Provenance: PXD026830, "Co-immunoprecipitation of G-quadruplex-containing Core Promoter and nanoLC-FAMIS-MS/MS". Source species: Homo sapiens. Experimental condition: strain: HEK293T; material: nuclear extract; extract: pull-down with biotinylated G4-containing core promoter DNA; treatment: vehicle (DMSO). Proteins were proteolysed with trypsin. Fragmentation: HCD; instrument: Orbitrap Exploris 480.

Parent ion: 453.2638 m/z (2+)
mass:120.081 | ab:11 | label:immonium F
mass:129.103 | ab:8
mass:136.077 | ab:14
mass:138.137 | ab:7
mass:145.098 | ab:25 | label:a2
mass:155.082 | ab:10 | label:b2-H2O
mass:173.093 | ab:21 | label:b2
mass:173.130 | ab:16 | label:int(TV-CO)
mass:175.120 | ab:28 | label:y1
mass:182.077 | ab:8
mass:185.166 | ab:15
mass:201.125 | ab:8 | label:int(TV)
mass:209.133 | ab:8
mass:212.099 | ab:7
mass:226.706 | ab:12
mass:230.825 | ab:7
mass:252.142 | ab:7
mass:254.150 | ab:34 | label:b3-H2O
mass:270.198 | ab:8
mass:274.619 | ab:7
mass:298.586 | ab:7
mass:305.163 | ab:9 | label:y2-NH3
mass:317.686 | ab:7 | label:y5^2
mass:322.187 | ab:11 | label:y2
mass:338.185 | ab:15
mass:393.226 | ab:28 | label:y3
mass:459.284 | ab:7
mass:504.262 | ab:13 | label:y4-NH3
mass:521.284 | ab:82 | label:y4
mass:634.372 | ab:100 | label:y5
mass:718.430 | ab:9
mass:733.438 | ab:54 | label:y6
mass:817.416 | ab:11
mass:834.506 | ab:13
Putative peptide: ATVIQAFR 0.99
Molecular formula: C41H68N12O11
Intensity explained: 73%
Bonds covered: 6 of 7
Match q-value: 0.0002
Source protein: Nucleolar pre-ribosomal-associated protein 1 (URB1, O60287)
Species: Homo sapiens
Observed mass: 904.513 Da